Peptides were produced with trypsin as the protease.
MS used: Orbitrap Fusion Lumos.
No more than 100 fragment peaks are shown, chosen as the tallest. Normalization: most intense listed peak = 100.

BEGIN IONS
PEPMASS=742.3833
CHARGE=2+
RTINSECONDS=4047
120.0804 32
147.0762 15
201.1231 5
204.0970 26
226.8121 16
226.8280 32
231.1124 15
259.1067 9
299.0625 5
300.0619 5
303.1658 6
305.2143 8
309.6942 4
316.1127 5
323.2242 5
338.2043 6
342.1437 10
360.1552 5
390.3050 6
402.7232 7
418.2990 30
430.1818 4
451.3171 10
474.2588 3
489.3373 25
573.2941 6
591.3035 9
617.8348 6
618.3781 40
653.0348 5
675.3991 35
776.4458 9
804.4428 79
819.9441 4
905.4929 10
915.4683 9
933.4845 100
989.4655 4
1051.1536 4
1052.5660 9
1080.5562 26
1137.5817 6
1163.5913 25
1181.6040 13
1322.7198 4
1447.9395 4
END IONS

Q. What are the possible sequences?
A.
1. [TMTpro]-LAEGEEFTVGQ, probability 0.99

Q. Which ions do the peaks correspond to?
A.
| m/z | ion |
|---|---|
| 933.48 | b6+ |
| 804.44 | b5+ |
| 618.38 | b3+ |
| 675.40 | b4+ |
| 120.08 | Imm-F |
| 418.30 | b1+ |
| 204.10 | y2+ |
| 1080.56 | b7+ |
| 489.34 | b2+ |
| 1163.59 | b8-H2O+ |
| 147.08 | y1+ |
| 1181.60 | b8+ |
| 905.49 | a6+ |
| 915.47 | b6-H2O+ |
| 776.45 | a5+ |
| 305.21 | intact tag |
| 303.17 | y3+ |
| 390.31 | a1+ |
| 201.12 | internal TV |
| 316.11 | internal EGE |

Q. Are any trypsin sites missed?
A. No missed sites.

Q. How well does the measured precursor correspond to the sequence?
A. The mass error is -0.4 ppm, as the calculated m/z is 742.3836.

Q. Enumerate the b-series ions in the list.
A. b1, b2, b3, b4, b5, b6, b7 and b8.